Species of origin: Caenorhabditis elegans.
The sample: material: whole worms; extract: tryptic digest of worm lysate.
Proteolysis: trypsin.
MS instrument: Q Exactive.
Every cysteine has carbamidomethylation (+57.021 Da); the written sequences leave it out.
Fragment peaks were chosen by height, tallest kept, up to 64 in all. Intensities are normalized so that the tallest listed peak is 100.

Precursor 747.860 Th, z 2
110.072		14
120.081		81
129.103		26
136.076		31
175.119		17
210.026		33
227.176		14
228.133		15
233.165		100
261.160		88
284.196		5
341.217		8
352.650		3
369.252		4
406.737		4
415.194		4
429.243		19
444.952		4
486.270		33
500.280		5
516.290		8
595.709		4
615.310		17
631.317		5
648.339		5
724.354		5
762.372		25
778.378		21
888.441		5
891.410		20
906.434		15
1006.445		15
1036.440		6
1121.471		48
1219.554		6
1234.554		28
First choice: FLIDDEFEGPNAK
Estimated confidence: 0.99
Other candidates: none
Explained intensity: 69%
Bonds covered: 8 of 12
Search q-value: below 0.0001
Protein: Chitin-binding domain protein cbd-1 (cbd-1, O45599)
Residues: 480-492
Labelled peaks: 429.243 (y(4)) | 486.270 (y(5) +G) | 615.310 (y(6) +E) | 762.372 (y(7) +F) | 891.410 (y(8) +E) | 1006.445 (y(9) +D) | 1121.471 (y(10) +D) | 1234.554 (y(11) +I) | 261.160 (b(2) +FL) | 129.103 (y(1)-18) | 233.165 (a(2)) | 227.176 (int. LI) | 120.081 (Imm-F)
Probably mixed in: NTLKFDSDDVTVQFDGVNAR/3 at m/z 747.70, with 175.119 (y(1)) | 516.290 (y(5)) | 631.317 (y(6)) | 778.378 (y(7)) | 906.434 (y(8))